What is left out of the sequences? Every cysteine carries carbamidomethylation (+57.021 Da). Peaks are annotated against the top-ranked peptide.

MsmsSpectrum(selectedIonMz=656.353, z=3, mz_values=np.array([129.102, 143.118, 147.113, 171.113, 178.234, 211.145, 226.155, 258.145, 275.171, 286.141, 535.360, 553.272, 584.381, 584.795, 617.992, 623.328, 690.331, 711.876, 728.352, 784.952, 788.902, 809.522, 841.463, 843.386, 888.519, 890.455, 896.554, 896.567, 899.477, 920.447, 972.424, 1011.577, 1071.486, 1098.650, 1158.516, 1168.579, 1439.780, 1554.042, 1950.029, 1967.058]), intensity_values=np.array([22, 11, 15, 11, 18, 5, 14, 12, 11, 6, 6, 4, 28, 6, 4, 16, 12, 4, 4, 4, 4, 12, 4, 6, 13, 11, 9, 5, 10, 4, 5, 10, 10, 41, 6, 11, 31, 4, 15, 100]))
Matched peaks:
* 147.113 = y1
* 275.171 = y2
* 584.381 = y5
* 809.522 = y7
* 896.554 = y8
* 1011.577 = y9
* 1439.780 = y13
* 841.463 = y15++
* 623.328 = y17+++
* 171.113 = b2
* 286.141 = b3
* 728.352 = b7
* 843.386 = b8
* 1071.486 = b10
* 1158.516 = b11
* 129.102 = y1-H2O
* 711.876 = y13-NH3++
* 890.455 = y16-NH3++
* 788.902 = b15-NH3++
* 143.118 = a2
* 258.145 = a3
* 535.360 = PKPIV internal
Call: VADNKAEDIDSPKPIVQK (near certain)
PTMs: none; Intensity explained: 48%; Cleavages seen: 12 of 17; Protein: Death-inducer obliterator 1 (LOC113501928, A0A7E5WEA6); Protein's organism: Trichoplusia ni

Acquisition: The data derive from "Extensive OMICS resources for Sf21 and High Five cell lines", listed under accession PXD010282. The study covers Spodoptera frugiperda and Trichoplusia ni. Sample conditions: strain: High Five; material: cells; extract: tryptic peptides, high pH reversed-phase prefractionated; method: MaxQuant Andromeda peak list, HCD FTMS. Enzyme used for proteolysis: trypsin. These are deconvoluted peaks, so an ion of higher charge, the precursor included, can appear at its 1+ m/z.